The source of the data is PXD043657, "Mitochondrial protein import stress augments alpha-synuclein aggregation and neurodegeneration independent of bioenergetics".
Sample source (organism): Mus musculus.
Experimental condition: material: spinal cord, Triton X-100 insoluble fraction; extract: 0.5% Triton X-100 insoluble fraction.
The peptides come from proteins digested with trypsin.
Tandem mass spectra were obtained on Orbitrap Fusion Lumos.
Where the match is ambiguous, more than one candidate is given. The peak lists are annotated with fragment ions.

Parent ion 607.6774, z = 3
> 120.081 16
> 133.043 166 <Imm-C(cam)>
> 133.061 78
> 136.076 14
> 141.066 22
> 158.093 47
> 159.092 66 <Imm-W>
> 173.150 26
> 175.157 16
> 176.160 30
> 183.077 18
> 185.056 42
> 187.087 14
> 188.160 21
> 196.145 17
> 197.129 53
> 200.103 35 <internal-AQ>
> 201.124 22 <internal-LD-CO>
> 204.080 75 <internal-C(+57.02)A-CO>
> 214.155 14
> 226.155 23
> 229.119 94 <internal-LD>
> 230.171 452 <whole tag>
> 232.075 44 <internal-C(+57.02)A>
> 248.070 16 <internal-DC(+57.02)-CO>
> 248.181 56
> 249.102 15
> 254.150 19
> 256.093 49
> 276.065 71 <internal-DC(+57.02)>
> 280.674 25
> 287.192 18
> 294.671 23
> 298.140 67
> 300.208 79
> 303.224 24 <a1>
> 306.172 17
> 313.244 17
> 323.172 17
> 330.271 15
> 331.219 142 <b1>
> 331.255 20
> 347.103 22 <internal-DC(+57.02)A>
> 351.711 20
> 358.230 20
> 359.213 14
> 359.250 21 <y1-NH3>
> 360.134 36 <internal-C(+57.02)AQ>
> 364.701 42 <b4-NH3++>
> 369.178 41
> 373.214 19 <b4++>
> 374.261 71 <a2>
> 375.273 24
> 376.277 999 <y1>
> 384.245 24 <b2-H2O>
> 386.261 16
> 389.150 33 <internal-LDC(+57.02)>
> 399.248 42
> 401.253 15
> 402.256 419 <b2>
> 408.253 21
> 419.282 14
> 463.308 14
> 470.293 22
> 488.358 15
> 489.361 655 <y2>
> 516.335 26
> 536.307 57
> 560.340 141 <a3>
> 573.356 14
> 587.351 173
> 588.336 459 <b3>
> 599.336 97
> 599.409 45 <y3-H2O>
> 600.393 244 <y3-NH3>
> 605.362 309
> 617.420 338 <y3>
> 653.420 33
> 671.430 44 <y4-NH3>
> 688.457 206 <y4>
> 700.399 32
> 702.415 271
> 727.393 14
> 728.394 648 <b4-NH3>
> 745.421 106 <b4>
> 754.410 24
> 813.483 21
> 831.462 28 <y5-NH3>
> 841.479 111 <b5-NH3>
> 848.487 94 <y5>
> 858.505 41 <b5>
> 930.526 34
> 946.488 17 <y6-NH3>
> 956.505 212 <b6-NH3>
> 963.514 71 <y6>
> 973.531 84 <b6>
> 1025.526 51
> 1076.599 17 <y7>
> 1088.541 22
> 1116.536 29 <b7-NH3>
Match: (+229.16)-TAWR(+0.98)LDC(+57.02)AQLK(+229.16)
ID confidence: strong
Not ruled out: none found
Modified residues: a TMT 6/10/11-plex tag on the N-terminus, citrullination on R4, carbamidomethylation on C7 and a TMT 6/10/11-plex tag on K11 | Chemical formula: C75[13C]8H135N19[15N]2O22S | Calculated mass: 1820.0020 Da | Precursor mass error: +4.6 ppm | Explained intensity: 73% | Bond coverage: 10 of 10 | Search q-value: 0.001 | Protein: 2',3'-cyclic-nucleotide 3'-phosphodiesterase (Cnp, P16330) | Location: 151-161